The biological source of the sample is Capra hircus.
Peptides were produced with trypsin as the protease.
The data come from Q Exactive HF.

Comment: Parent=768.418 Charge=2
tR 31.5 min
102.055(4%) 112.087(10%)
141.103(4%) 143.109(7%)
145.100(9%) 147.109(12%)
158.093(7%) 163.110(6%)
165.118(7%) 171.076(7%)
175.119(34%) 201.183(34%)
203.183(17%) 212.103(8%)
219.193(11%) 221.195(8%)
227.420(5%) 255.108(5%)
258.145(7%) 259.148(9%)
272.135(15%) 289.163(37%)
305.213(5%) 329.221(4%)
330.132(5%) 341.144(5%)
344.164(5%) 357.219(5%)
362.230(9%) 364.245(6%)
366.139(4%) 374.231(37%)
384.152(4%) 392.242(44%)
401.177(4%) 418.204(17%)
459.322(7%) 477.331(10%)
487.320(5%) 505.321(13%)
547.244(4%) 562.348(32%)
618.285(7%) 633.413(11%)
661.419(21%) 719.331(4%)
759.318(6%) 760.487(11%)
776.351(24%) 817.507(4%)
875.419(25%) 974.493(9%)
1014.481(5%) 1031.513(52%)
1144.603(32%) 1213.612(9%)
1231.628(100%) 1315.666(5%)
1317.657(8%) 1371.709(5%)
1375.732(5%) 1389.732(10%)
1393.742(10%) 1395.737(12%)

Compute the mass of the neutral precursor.
M = (m/z − 1.00728) × 2 = 1534.821 Da.

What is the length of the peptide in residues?
Residues: 12.

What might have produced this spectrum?
[iTRAQ8plex]-SIGVVGTAEENR, probability 99%

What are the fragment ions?
1031.513,y10+
392.242,b1+
289.163,y2+
175.119,y1+
1144.603,y11+
562.348,b3+
875.419,y8+
776.351,y7+
661.419,b4+
418.204,y3+
272.135,y2-NH3+
505.321,b2+
760.487,b5+
112.087,R-NH3 immonium
477.331,a2+
974.493,y9+
158.093,y1-NH3+
618.285,y5+
258.145,int. VGT
759.318,y7-NH3+
364.245,a1+
487.320,b2-H2O+
305.213,whole tag
330.132,int. AEE
1014.481,y10-NH3+
719.331,y6+
401.177,y3-NH3+
817.507,b6+
547.244,y4+
102.055,E immonium